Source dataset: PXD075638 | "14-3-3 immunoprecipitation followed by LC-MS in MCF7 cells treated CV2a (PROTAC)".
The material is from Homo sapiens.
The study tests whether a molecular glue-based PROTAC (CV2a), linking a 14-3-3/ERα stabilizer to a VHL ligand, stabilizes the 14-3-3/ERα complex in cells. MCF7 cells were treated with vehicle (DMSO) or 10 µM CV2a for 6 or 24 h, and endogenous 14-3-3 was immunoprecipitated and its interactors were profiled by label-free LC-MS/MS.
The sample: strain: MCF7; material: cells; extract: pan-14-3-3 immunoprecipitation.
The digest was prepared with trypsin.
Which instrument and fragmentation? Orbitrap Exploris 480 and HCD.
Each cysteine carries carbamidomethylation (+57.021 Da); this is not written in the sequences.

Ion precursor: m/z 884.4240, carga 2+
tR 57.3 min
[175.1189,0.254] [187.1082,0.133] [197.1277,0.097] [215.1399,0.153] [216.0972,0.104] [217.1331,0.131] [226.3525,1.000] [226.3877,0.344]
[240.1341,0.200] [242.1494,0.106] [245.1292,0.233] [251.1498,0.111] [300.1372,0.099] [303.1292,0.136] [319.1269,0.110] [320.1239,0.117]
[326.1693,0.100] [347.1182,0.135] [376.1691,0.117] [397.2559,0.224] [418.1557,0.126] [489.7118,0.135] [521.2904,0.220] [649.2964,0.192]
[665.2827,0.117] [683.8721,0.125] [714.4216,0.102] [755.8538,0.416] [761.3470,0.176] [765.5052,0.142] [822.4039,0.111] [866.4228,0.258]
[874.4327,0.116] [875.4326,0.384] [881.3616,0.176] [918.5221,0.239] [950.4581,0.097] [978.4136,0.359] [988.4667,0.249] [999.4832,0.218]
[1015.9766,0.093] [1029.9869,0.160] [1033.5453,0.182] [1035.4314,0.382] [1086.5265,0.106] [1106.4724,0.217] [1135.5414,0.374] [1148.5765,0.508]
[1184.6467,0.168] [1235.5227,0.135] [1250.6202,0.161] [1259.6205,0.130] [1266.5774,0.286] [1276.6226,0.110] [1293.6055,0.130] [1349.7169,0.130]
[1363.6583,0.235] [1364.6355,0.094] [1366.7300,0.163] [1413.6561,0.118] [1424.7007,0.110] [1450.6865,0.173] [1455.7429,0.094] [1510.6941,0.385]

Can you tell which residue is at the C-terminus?
R (arginine).

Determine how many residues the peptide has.
Peptide length = 14 residues.

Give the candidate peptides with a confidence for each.
#1 EKPFMFNLDDENIR (high, 99%)

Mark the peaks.
* 755.85 = y12(2+)
* 1510.69 = y12
* 875.43 = prec-H2O(2+)
* 1135.54 = y9
* 1266.58 = y10
* 175.12 = y1
* 988.47 = y8
* 240.13 = b2-H2O
* 761.35 = y6
* 1413.66 = y11
* 376.17 = PFM internal
* 874.43 = y7
Probably mixed in: CWAPHPADRPSFSHLEGLLQEAGPSEACCVR/4 at m/z 884.41, with b2 347.12, b3 418.16, y5 665.28, y7 881.36, y8 978.41, y9 1035.43, y10 1106.47, y11 1235.52